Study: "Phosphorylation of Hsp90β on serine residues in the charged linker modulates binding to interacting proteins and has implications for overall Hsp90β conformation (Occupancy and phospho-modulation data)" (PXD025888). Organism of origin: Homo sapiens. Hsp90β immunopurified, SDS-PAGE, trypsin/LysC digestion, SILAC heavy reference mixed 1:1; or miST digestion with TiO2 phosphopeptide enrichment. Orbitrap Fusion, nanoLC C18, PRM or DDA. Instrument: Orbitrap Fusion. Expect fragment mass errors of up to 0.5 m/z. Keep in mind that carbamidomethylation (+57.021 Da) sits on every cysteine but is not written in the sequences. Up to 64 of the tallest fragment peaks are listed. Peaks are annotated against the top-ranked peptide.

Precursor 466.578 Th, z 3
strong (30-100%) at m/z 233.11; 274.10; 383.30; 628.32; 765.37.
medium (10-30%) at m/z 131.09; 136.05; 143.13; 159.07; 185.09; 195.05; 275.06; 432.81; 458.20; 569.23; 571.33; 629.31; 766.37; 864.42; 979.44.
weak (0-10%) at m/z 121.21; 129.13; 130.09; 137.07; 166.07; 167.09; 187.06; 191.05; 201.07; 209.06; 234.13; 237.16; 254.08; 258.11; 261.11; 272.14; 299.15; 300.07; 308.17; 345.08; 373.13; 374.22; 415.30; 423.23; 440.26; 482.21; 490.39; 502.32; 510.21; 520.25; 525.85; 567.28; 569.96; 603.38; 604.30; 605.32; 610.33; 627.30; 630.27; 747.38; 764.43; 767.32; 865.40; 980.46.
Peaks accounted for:
131.09 b_2(2+)
159.07 Imm-W
167.09 y_1-H2O
185.09 y_1
233.11 a_2
254.08 y_2-H2O
261.11 b_2
272.14 y_2
308.17 b_6-H2O(2+)
383.30 y_6(2+)
432.81 y_7(2+)
440.26 y_3-H2O
458.20 y_3
490.39 y_8(2+)
525.85 y_9(2+)
569.23 y_10(2+)
571.33 y_4
610.33 y_5-H2O
628.32 y_5
629.31 y_5 M+1
747.38 y_6-H2O
765.37 y_6
766.37 y_6 M+1
864.42 y_7
865.40 y_7 M+1
979.44 y_8
980.46 y_8 M+1
Top hit: FISADVHGIWSR(+10.01)
Posterior probability: 99%
Calculated monoisotopic mass: 1396.7127 Da
Explained intensity: 66%
Cleavages seen: 10 of 11
Protein: Ubiquitin-like modifier-activating enzyme 6 (UBA6, A0AVT1)
Taxon: Homo sapiens
Measured neutral mass: 1396.712 Da
Residues the ladder does not order: F1-I2